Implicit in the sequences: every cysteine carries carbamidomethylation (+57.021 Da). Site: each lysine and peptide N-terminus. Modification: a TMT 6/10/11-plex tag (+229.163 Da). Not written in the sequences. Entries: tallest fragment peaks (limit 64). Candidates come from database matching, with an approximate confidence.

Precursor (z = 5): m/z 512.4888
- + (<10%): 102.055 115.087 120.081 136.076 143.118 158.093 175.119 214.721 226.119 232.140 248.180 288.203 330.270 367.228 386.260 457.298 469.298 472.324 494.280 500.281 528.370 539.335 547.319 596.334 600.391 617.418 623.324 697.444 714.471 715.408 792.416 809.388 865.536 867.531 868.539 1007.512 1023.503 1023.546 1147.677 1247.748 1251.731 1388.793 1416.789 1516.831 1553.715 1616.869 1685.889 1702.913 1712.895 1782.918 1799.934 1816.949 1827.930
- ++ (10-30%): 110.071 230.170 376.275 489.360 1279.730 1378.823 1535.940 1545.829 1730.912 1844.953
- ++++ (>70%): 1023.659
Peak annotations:
- 102.055: immonium E
- 110.071: immonium H
- 136.076: immonium Y
- 230.170: intact tag
- 376.275: y1
- 489.360: y2
- 494.280: b2
- 528.370: internal-GLK
- 600.391: y3-NH3
- 617.418: y3
- 623.324: b3
- 697.444: y4-NH3
- 714.471: y4
- 809.388: b5
- 1251.731: a7
- 1279.730: b7
- 1388.793: a8
- 1416.789: b8
- 1545.829: b9
- 1616.869: b10
- 1702.913: a11
- 1712.895: b11-H2O
- 1730.912: b11
- 1816.949: a12
- 1827.930: b12-NH3
- 1844.953: b12
Hits: {"TYEEGLKHEANNPQLK": 0.99}
Modified residues: only the fixed ones
Molecular formula: C105[13C]12H187N26[15N]3O34
Monoisotopic mass: 2557.4109 Da
Mass error: -1.3 ppm
Backbone bonds with an ion: 12 of 15
Protein's organism: Homo sapiens
Observed mass: 2557.408 Da

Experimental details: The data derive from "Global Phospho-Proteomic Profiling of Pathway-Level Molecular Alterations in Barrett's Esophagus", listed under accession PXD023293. Source species: Homo sapiens. The proteins underwent trypsin digestion. For these measurements the instrument was Q Exactive HF-X. Peaks come from MaxQuant's processed lists, in which most multiply charged fragments are given as 1+.